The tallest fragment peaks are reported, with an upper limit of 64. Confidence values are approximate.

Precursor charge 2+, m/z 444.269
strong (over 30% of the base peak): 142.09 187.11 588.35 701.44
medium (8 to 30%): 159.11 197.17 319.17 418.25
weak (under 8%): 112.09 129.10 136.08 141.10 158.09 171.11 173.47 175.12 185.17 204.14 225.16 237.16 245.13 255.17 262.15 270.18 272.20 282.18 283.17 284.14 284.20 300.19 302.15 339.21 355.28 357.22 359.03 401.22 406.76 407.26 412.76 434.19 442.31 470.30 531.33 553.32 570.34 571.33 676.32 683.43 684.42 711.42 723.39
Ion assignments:
175.12 → y1
262.15 → y2
319.17 → y3
418.25 → y4
531.33 → y5
588.35 → y6
701.44 → y7
300.19 → b2
357.22 → b3
470.30 → b4
158.09 → y1-NH3
245.13 → y2-NH3
302.15 → y3-NH3
401.22 → y4-NH3
570.34 → y6-H2O
571.33 → y6-NH3
683.43 → y7-H2O
282.18 → b2-H2O
283.17 → b2-NH3
339.21 → b3-H2O
159.11 → a1
272.20 → a2
442.31 → a4
171.11 → int LG
270.18 → int GLV
284.20 → int LGL
112.09 → imm(R-NH3)
Peptide matches:
1) K(cm)LGLVGSR (confidence 75%)
Observed mass: 886.523 Da

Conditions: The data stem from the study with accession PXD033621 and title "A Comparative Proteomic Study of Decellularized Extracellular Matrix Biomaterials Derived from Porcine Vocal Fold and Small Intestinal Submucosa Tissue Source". The origin of the sample is Sus scrofa. Conditions of this sample: material: small intestinal submucosa; treatment: decellularized (commercial). Proteins were digested with trypsin. Instrument = Orbitrap Fusion.